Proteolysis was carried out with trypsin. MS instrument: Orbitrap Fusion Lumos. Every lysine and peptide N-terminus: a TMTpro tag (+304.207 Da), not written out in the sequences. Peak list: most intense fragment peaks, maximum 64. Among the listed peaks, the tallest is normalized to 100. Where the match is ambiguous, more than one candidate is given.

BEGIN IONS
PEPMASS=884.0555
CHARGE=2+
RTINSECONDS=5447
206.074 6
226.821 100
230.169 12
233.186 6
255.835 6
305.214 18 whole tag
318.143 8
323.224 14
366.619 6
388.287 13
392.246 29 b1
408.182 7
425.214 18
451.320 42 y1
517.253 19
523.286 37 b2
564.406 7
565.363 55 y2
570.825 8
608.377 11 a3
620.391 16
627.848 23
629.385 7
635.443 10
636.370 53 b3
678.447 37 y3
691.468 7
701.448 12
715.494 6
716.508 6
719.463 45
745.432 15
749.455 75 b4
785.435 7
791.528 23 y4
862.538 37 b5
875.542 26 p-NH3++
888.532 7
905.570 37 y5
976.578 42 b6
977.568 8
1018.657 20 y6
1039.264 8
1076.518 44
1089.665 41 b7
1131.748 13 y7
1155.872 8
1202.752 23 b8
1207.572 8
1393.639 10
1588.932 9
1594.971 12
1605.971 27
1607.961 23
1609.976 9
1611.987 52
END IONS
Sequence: SMLLLNLINK
Estimated confidence: very likely, 85%
Could also be: SMLLLNLLNK (long shot, 10%)
Leucine and isoleucine cannot be told apart here.
Mods: only the fixed ones
Elemental formula: C68[13C]14H145N15[15N]4O20S
Calculated monoisotopic mass: 1766.0985 Da
Mass error: -1.2 ppm
Explained intensity: 50%
Bond coverage: 9 of 9
Residues whose order the peaks leave open: none